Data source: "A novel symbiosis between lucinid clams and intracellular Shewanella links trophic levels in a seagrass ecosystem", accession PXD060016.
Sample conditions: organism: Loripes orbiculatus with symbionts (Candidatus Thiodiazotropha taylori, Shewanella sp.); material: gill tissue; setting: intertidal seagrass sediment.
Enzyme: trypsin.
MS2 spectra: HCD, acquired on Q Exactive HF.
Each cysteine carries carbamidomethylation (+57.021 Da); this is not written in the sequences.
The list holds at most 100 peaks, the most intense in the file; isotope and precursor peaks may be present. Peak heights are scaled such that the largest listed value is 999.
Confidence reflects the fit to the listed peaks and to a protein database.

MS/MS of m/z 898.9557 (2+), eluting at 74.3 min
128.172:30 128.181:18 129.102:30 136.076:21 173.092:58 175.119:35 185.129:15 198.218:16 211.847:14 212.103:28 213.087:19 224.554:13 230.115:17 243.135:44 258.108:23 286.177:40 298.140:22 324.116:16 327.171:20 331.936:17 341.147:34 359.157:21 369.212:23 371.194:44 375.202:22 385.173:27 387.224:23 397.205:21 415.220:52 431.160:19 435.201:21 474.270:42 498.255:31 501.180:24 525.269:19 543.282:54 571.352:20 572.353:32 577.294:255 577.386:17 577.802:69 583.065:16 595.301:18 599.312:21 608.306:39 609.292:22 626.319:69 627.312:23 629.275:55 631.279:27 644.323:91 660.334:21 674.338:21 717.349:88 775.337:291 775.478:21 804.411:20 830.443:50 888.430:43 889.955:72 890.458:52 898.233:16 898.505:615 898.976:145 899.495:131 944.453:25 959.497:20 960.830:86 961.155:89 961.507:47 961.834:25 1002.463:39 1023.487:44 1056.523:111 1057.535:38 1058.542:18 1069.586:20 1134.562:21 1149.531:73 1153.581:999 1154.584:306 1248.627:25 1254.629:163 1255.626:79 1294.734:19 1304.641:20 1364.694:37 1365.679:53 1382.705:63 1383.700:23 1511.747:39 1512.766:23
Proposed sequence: TALEQTPPELGADVAER [high]
Modifications: none
Elemental formula: C76H125N21O29
Theoretical neutral mass: 1795.8952 Da
Matched intensity: 56%
Protein: Cell shape-determining protein MreB (mreB, A0A944MA38)
Neutral mass: 1795.897 Da
Stretches of unproven order: T1-A2, A12-D13, A15-E16
Annotated peaks:
y11	1153.581
y11 13C	1154.584
y11²⁺	577.294
y12	1254.629
y10	1056.523
b6	644.323
y7	717.349
y12 13C	1255.626
prec-H2O²⁺	889.955
b6-H2O	626.319
y13	1382.705
b2	173.092
b5	543.282
y13-NH3	1365.679
prec-H2O²⁺ 13C	890.458
b4	415.220
y8	830.443
internal-LEQ	371.194
internal-LE	243.135
y4	474.270
b3	286.177
y14	1511.747
y10 13C	1057.535
y13-H2O	1364.694
y1	175.119
internal-EQT-H2O	341.147
internal-QT-H2O	212.103
internal-EQ	258.108
a4	387.224
y13 13C	1383.700
b6-NH3	627.312
y3	375.202
b4-H2O	397.205
internal-EQT	359.157
y6	660.334
y9	959.497
y15-NH3²⁺	804.411
b5-H2O	525.269
y10 13C2	1058.542
internal-QT	230.115
internal-AL	185.129